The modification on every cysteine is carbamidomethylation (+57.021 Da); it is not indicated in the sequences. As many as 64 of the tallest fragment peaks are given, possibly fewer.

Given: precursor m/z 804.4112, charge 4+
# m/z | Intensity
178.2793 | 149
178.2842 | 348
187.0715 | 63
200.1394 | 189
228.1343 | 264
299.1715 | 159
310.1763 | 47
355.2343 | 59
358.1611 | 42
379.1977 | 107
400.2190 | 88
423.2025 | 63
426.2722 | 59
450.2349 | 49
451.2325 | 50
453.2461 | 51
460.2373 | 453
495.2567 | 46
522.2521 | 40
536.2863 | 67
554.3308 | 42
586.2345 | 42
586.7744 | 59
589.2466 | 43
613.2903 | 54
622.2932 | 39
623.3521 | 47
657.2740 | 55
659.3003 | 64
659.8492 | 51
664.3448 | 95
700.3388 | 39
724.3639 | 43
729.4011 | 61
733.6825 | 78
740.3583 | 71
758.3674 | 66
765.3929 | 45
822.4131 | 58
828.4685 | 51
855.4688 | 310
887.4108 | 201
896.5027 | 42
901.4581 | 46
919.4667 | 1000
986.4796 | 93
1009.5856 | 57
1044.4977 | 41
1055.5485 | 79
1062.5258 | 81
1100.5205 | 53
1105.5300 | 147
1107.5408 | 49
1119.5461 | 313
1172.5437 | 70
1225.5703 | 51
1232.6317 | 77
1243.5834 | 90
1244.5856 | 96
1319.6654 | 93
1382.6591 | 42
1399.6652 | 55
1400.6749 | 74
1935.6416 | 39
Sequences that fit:
- NLATGTDVEVGEAVGIIAAQSIGEPGTQLTM(ox)R: 0.90
Calculated monoisotopic mass: 3213.6187 Da
Precursor mass error: -0.9 ppm
Cleavages seen: 10 of 31
Observed mass: 3213.616 Da
Peak annotations:
y3 +TM(ox)R: 423.2025
y4 +L: 536.2863
y5 +Q: 664.3448
y6 +T: 765.3929
y7 +G: 822.4131
y8 +P: 919.4667
y8²⁺: 460.2373
y10 +GE: 1105.5300
b2 +NL: 228.1343
b3 +A: 299.1715
b4 +T: 400.2190
y8-CH4SO: 855.4688
y8-H2O: 901.4581
y8-H2O²⁺: 451.2325
a2: 200.1394
GE internal: 187.0715
GIIA internal: 355.2343

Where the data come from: The sample: organism: Bacillus subtilis; material: purified RNA polymerase complex; genotype: RNAP from helD and rpoE (delta) deletion strain; treatment: none (RNAP alone); extract: SEC-enriched crosslinked peptides; fraction: SEC fraction 7. For digestion, trypsin was used. The instrument was Orbitrap Fusion Lumos.